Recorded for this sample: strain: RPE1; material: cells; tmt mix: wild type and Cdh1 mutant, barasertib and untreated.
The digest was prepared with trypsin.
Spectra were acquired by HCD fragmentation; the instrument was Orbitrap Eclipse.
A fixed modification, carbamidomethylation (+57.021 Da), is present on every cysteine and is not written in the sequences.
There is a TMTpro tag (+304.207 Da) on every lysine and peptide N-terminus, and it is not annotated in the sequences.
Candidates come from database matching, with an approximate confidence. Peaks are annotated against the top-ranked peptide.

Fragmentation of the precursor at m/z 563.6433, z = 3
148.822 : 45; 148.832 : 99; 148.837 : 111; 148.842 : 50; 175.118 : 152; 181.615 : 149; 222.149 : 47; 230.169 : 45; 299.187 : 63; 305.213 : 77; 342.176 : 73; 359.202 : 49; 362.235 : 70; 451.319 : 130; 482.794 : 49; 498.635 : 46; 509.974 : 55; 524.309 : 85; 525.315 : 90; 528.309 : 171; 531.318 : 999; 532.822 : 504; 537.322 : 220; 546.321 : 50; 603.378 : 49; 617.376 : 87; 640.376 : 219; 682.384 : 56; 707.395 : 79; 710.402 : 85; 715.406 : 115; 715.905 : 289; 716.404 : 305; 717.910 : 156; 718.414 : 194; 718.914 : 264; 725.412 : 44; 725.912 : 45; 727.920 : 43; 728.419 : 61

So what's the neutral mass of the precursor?
(m/z − 1.00728) × 3 = 1687.908 Da.

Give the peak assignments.
175.12 -> y1 | 359.20 -> y3 | 640.38 -> y6 | 362.24 -> b1 | 342.18 -> y3-NH3 | 525.32 -> y5-H2O | 528.31 -> b3-H3PO4 | 682.38 -> b5-H3PO4 | 305.21 -> cleaved tag

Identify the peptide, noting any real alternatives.
GPS(ph)PGLRPALPSR
Reliability: 99%

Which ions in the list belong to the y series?
y1, y3 and y6.